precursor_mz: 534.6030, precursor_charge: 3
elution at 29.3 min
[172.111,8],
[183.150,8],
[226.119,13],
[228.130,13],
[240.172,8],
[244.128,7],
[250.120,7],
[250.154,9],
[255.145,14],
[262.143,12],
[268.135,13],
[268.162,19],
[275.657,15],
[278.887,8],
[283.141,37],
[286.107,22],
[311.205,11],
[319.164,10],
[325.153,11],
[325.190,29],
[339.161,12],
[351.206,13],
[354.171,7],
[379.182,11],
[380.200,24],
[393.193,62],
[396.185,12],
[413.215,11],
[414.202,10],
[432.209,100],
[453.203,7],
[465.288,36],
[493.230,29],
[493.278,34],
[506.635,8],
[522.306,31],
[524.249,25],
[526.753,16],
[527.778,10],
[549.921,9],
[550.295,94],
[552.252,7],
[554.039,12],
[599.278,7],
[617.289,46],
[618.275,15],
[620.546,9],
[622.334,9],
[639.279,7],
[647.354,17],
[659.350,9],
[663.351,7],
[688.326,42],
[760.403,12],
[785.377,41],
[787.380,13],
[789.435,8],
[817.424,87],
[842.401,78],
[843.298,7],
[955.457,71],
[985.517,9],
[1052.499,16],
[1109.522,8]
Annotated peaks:
y2 +DK: 262.143
y3 +G: 319.164
y4 +P(ox): 432.209
y6 +GQ: 617.289
y7 +A: 688.326
y8 +P: 785.377
y8++: 393.193
y9 +G: 842.401
y10 +P(ox): 955.457
y11 +P: 1052.499
y11++: 526.753
y12 +G: 1109.522
b3 +GPA: 226.119
b4 +G: 283.141
b5 +P: 380.200
b6 +I: 493.278
b7 +G: 550.295
b8 +P: 647.354
b9 +P(ox): 760.403
b10 +G: 817.424
b12 +PA: 985.517
y2-H2O: 244.128
y4-H2O: 414.202
y6-H2O: 599.278
a4: 255.145
a7: 522.306
GPP(ox)G internal: 325.153
GPIG internal: 325.190
P(ox)GPAGQ internal: 524.249
Match: GPAGPIGPP(ox)GPAGQP(ox)GDK 0.90
Mods: oxidation on P9 and oxidation on P15; Chemical formula: C69H108N20O24; Monoisotopic mass: 1600.7845 Da; Bond coverage: 13 of 17; Observed mass: 1600.787 Da

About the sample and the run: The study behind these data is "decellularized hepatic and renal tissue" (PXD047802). The sample is from Mus musculus. enzyme=trypsin. The mass spectrometer used for acquisition was impact II.